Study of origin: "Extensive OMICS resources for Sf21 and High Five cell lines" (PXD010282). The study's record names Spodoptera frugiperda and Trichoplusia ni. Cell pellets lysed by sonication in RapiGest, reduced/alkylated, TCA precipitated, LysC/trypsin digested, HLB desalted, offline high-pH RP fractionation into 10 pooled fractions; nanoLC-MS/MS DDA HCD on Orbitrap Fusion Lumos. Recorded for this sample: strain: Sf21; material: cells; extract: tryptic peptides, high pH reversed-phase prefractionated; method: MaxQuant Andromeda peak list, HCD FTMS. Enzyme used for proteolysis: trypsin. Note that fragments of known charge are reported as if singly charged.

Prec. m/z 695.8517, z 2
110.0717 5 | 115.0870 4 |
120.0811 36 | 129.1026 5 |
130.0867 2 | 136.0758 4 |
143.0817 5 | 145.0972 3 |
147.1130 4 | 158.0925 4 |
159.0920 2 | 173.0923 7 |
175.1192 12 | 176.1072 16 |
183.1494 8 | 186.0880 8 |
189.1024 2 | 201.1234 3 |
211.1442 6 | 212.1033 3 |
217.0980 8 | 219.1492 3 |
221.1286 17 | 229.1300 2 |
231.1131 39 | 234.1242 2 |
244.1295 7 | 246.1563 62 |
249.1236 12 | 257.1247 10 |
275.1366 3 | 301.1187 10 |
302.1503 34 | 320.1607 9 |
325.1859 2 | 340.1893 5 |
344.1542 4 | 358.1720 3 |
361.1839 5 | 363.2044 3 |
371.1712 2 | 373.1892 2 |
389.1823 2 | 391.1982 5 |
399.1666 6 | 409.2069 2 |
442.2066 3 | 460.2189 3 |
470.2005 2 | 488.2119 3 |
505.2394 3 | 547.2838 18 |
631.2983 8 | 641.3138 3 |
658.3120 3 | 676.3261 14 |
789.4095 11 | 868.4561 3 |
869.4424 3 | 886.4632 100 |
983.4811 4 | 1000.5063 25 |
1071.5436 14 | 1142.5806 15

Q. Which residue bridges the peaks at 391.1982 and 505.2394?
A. Delta = 114.0412; match: asparagine (N) (residue mass 114.0429).

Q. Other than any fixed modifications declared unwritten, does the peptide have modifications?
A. No.

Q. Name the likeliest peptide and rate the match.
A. FTAANPLESVDAR
Confidence: 0.99

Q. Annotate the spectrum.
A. AA-CO internal = 115.0870 | immonium F = 120.0811 | AA internal = 143.0817 | TA-CO internal = 145.0972 | y1-NH3 = 158.0925 | TA internal = 173.0923 | y1 = 175.1192 | PL-CO internal = 183.1494 | AN internal = 186.0880 | PL internal = 211.1442 | NP internal = 212.1033 | a2 = 221.1286 | y2-NH3 = 229.1300 | b2-H2O = 231.1131 | TAA internal = 244.1295 | y2 = 246.1563 | b2 = 249.1236 | AAN internal = 257.1247 | b3-H2O = 302.1503 | b3 = 320.1607 | NPL internal = 325.1859 | PLE internal = 340.1893 | y3-NH3 = 344.1542 | TAAN internal = 358.1720 | y3 = 361.1839 | a4 = 363.2044 | b4-H2O = 373.1892 | b4 = 391.1982 | b5-NH3 = 488.2119 | b5 = 505.2394 | y5 = 547.2838 | PLESVD internal = 641.3138 | y6-H2O = 658.3120 | y6 = 676.3261 | y7 = 789.4095 | y8-H2O = 868.4561 | y8-NH3 = 869.4424 | y8 = 886.4632 | y9-NH3 = 983.4811 | y9 = 1000.5063 | y10 = 1071.5436 | y11 = 1142.5806

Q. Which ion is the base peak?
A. The ion y8 accounts for m/z 886.4632: the last 8 residues (PLESVDAR), charge 1+.

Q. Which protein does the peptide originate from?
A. U3 small nucleolar RNA-associated protein 25 homolog (LOC118275546, A0A9R0DE05, Spodoptera frugiperda), residues 573 to 585 (other genes whose proteins hold it: 1).

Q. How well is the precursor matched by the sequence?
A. Error in ppm: 0.0 (calculated m/z 695.8517).